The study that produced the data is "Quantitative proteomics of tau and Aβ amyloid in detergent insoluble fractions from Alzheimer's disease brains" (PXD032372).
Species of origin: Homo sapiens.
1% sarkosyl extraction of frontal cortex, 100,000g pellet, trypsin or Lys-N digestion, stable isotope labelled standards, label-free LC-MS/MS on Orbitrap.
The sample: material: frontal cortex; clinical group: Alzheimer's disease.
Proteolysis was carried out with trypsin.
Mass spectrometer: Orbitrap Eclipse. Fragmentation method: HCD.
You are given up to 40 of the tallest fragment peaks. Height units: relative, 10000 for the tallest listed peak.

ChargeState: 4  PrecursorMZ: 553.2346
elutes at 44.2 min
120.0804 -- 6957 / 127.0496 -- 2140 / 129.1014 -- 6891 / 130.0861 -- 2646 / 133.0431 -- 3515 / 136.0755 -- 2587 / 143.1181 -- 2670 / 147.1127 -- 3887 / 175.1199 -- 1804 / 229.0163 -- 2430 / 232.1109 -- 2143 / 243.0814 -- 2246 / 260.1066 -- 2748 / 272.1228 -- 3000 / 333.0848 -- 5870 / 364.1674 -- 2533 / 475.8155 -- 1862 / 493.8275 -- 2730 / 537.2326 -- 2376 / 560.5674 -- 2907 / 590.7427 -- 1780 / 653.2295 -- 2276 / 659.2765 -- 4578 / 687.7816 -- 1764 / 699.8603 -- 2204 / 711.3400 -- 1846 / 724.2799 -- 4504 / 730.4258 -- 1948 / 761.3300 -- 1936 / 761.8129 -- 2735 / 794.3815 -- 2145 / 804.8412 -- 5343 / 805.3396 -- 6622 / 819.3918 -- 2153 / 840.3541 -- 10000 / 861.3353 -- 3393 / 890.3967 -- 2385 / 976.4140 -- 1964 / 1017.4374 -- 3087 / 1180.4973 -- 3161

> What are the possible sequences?
VC(+57.02)GDVASGFHYGVHAC(+57.02)EGC(+57.02)K [99%]

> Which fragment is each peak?
ion	m/z
Imm-F	120.0804
y_1-H2O+	129.1014
y_1-NH3+	130.0861
Imm-C(cam)	133.0431
Imm-Y	136.0755
y_1+	147.1127
a_2+	232.1109
b_2+	260.1066
int. GDV	272.1228
int. C(+57.02)GD	333.0848
y_3+	364.1674
y_15+++	560.5674
y_10++	590.7427
y_5+	653.2295
y_11++	659.2765
y_6+	724.2799
y_13++	761.3300
y_14++	804.8412
y_14++ iso1	805.3396
y_15++	840.3541
y_7+	861.3353
y_9+	1017.4374
y_10+	1180.4973

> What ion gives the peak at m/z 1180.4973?
That's y_10+ at m/z 1180.4973, in other words the last 10 residues (YGVHACEGCK), charge 1+.